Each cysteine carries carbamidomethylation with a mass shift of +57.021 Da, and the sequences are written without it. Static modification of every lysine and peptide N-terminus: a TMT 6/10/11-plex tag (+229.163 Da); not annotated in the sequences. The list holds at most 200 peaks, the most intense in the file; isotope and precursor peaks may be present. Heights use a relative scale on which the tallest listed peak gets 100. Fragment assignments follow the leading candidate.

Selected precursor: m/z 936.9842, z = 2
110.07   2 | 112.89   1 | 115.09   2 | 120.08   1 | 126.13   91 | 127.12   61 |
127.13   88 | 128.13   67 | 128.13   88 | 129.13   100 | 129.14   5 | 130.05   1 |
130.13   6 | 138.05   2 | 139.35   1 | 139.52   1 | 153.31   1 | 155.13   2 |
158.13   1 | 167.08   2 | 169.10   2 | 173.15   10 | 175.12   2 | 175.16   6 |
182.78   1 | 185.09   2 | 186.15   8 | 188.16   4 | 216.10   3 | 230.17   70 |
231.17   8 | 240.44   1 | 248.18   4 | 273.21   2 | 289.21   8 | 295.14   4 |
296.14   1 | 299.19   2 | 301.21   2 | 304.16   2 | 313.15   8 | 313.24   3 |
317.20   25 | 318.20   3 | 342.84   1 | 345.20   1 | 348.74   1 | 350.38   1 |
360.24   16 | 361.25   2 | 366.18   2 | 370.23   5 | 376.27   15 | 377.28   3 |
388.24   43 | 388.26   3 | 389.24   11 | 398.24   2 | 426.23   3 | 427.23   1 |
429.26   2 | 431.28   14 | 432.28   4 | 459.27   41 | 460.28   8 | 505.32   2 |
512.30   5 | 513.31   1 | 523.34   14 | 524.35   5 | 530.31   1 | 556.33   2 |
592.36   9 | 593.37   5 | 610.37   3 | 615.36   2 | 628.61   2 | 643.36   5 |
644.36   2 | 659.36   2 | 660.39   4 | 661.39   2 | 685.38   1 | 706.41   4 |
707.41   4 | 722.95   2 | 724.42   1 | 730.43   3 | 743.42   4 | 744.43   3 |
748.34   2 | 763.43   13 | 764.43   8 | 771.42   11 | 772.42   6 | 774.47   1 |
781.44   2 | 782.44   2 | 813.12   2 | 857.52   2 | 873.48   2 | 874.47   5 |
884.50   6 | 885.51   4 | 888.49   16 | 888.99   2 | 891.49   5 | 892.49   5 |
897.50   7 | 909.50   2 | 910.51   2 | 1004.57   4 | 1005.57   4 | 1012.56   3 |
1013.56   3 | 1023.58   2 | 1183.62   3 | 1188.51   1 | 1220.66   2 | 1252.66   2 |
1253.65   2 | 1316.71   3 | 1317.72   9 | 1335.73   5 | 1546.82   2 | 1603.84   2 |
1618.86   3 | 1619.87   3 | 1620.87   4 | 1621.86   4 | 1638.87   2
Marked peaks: 376.27 = y1, 523.34 = y2, 317.20 = b1, 388.24 = b2, 459.27 = b3, 556.33 = b4, 643.36 = b5, 771.42 = b6, 884.50 = b7, 1012.56 = b8, 1183.62 = b10, 592.36 = y3-H3PO4, 706.41 = y4-H3PO4, 763.43 = y5-H3PO4, 891.49 = y6-H3PO4, 1004.57 = y7-H3PO4, 1316.71 = y10-H3PO4, 370.23 = b2-H2O, 289.21 = a1, 360.24 = a2, 431.28 = a3, 615.36 = a5, 743.42 = a6, 167.08 = PS-H2O internal, 169.10 = AP internal, 185.09 = PS internal, 216.10 = SQ internal, 295.14 = PSQ-H2O internal, 313.15 = PSQ internal, 426.23 = PSQL internal, 120.08 = imm(F), 230.17 = intact tag, 126.13 = tag reporter, 127.12 = tag reporter, 127.13 = tag reporter, 128.13 = tag reporter, 128.13 = tag reporter, 129.13 = tag reporter, 129.14 = tag reporter, 130.13 = tag reporter, 231.17 = intact tag isotope, 296.14 = PSQ-H2O internal isotope, 318.20 = b1 isotope, 361.25 = a2 isotope, 377.28 = y1 isotope, 389.24 = b2 isotope, 427.23 = PSQL internal isotope, 432.28 = a3 isotope, 460.28 = b3 isotope, 524.35 = y2 isotope, 593.37 = y3-H3PO4 isotope, 644.36 = b5 isotope, 744.43 = a6 isotope, 764.43 = y5-H3PO4 isotope, 772.42 = b6 isotope, 885.51 = b7 isotope, 892.49 = y6-H3PO4 isotope, 1005.57 = y7-H3PO4 isotope, 1013.56 = b8 isotope
First choice: SAAPSQLQGNS(+79.97)FK (0.99)
Mods: phosphorylation on S11 | Elemental formula: C73[13C]8H132N19[15N]2O27P | Share of listed intensity explained: 82% | Bond coverage: 11 of 12 | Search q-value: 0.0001 | Protein match: DNA repair and recombination protein RAD54B (RAD54B, Q9Y620) | Protein positions: 4-16 | Species: Homo sapiens | Precursor neutral mass: 1871.954 Da

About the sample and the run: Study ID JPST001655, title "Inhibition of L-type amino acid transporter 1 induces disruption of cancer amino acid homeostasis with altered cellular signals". Source organism: Homo sapiens. Phosphoproteomics of three human biliary tract cancer cell lines treated briefly with the LAT1 inhibitor JPH203 versus untreated controls. Cells were treated for 15 or 30 minutes to find immediate phosphorylation signaling changes. Sample details: material: biliary tract cancer cells; strain: KKU-100; time: 15 min; extract: Fe(III)-IMAC phosphopeptide enrichment. Digestion protease: trypsin. Measurements were performed with Q Exactive as the instrument.